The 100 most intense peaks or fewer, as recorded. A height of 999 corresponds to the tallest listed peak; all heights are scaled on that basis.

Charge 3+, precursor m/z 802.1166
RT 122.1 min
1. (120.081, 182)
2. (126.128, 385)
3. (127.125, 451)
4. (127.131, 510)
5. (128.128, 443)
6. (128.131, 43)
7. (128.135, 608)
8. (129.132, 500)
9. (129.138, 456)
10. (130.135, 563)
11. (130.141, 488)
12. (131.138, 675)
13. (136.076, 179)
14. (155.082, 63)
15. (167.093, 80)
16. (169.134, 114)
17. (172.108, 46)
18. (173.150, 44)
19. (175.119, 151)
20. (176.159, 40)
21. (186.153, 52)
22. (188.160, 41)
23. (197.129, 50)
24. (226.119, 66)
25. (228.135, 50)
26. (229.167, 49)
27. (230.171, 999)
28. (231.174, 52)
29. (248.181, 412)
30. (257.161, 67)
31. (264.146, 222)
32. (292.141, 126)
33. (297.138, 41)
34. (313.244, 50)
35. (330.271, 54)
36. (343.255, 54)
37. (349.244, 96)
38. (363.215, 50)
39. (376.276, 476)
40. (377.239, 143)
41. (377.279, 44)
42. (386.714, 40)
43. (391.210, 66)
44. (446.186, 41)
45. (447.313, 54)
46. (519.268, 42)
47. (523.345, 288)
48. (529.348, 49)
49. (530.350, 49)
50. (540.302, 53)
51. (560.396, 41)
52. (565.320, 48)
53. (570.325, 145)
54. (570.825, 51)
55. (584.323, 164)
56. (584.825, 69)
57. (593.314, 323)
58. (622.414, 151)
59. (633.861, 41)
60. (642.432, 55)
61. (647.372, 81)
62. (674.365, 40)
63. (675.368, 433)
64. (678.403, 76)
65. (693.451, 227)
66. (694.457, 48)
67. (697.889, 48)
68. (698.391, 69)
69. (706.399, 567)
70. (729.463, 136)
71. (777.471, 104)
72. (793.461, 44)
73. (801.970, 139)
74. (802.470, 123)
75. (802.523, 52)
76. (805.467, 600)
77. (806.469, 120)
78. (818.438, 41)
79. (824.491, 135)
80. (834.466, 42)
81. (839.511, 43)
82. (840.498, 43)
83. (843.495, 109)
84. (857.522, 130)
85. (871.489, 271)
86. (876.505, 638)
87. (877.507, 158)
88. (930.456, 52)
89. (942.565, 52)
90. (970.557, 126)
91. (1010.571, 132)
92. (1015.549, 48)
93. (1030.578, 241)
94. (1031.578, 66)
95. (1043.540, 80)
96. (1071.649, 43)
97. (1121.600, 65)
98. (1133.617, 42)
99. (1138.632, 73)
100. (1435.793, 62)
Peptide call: (tmt)-FSELVAPGHVQWMAVFK(tmt)
Confidence: 0.99
Modifications: a TMT 6/10/11-plex tag on the N-terminus and a TMT 6/10/11-plex tag on K17; Monoisotopic mass: 2403.3179 Da; Bonds covered: 14 of 16; Measured neutral mass: 2403.328 Da; Residues the ladder does not order: S2-E3, P7-G8
Matched peaks: 120.081: imm. F, 126.128: reporter ion, 127.125: reporter ion, 127.131: reporter ion, 128.128: reporter ion, 128.131: reporter ion, 128.135: reporter ion, 129.132: reporter ion, 129.138: reporter ion, 130.135: reporter ion, 130.141: reporter ion, 131.138: reporter ion, 155.082: internal-PG, 226.119: internal-APG, 228.135: internal-VQ, 230.171: cleaved tag, 231.174: cleaved tag iso1, 292.141: internal-PGH, 349.244: a1, 376.276: y1, 377.239: b1, 377.279: y1 iso1, 391.210: internal-PGHV, 446.186: internal-QWM, 519.268: internal-PGHVQ, 523.345: y2, 565.320: a3, 584.323: b9 2+, 584.825: b9 2+ iso1, 593.314: b3, 622.414: y3, 633.861: b10 2+, 678.403: a4, 693.451: y4, 694.457: y4 iso1, 697.889: b11 2+, 698.391: b11 2+ iso1, 706.399: b4, 777.471: a5, 805.467: b5, 806.469: b5 iso1, 824.491: y5, 876.505: b6, 877.507: b6 iso1, 1010.571: y6, 1030.578: b8, 1031.578: b8 iso1, 1121.600: y7-NH3, 1138.632: y7

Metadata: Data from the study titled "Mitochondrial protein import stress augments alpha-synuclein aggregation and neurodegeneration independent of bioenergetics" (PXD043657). The sample material stems from Mus musculus. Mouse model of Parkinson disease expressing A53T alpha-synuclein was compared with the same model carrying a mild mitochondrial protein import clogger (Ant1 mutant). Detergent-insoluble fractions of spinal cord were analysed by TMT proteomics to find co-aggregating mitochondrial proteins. Sample details: material: spinal cord, Triton X-100 insoluble fraction; extract: 0.5% Triton X-100 insoluble fraction. Proteolysis: trypsin. Instrument | Orbitrap Fusion Lumos.